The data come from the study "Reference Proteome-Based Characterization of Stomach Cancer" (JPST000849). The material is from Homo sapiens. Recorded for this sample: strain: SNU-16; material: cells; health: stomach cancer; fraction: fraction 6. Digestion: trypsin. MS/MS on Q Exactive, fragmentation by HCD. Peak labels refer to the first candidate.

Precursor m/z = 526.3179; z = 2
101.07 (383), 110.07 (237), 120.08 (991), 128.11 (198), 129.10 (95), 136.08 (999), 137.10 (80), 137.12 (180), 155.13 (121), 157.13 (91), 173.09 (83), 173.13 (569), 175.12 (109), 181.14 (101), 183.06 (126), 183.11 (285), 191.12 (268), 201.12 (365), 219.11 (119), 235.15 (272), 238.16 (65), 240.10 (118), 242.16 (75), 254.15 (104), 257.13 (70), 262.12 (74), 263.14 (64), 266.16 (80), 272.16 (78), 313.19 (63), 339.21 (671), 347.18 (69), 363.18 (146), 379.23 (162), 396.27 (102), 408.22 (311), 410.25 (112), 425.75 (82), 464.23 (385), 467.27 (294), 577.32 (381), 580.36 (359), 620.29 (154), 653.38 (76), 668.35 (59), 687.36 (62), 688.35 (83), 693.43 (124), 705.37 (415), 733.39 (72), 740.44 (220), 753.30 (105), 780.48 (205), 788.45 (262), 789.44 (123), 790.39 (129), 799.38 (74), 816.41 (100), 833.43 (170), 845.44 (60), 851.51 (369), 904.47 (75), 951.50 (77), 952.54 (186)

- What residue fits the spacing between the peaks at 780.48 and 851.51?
  Observed difference: 71.03. Matching residue: alanine (A). Residue mass: 71.04.

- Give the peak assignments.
  y1-H2O at 137.12; y1 at 155.13; a2 at 173.13; b2-H2O at 183.11; b2 at 201.12; y2 at 242.16; b3-H2O at 254.15; b3 at 272.16; y3 at 339.21; y4 at 410.25; y5 at 467.27; y6 at 580.36; y7 at 693.43; y8 at 780.48; y9 at 851.51; y10 at 952.54

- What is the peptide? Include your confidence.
  VTASLLGAPSK(+8) - almost certain, 99%

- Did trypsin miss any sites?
  Zero missed sites.